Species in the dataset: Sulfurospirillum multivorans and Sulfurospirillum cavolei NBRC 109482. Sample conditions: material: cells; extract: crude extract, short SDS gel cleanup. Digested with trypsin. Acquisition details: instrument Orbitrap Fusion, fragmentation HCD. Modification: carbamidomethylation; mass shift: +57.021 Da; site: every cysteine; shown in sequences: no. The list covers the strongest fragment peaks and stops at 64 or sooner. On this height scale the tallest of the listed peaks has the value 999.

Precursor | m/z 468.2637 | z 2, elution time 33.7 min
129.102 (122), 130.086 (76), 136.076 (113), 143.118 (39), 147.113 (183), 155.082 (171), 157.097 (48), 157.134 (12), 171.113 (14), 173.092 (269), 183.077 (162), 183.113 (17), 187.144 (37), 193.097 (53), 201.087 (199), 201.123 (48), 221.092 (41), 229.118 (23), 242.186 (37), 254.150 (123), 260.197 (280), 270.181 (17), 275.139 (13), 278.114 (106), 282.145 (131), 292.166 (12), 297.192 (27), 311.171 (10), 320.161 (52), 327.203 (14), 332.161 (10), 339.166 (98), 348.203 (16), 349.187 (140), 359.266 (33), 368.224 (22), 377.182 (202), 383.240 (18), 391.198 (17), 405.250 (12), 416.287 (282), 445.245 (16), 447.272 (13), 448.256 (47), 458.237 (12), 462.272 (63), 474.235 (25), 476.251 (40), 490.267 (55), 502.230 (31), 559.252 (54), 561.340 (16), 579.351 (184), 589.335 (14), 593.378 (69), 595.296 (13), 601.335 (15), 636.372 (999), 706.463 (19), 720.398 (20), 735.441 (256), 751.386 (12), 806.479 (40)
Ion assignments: y1 = 147.113, y2 = 260.197, y3 = 359.266, y4 = 416.287, y5 = 579.351, y6 = 636.372, y7 = 735.441, y7++ = 368.224, y8 = 806.479, b2 = 201.087, y1-H2O = 129.102, y1-NH3 = 130.086, y2-H2O = 242.186, b2-H2O = 183.077, b3-H2O = 282.145, b4-H2O = 339.166, b5-H2O = 502.230, b6-H2O = 559.252, a2 = 173.092, int(AV-CO) = 143.118, int(VG) = 157.097, int(AV) = 171.113, int(GY-CO) = 193.097, int(GY) = 221.092, int(GVI) = 270.181, int(GYG) = 278.114, int(VGY) = 320.161, int(VGYG) = 377.182, int(AVGY) = 391.198, imm Y = 136.076
Top hit: EAVGYGVIK (99%)
Chemical formula: C43H70N10O13
Theoretical neutral mass: 934.5124 Da
Precursor error: +0.5 ppm
Intensity explained: 78%
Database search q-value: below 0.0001
Neutral mass: 934.513 Da
Order taken from the database: none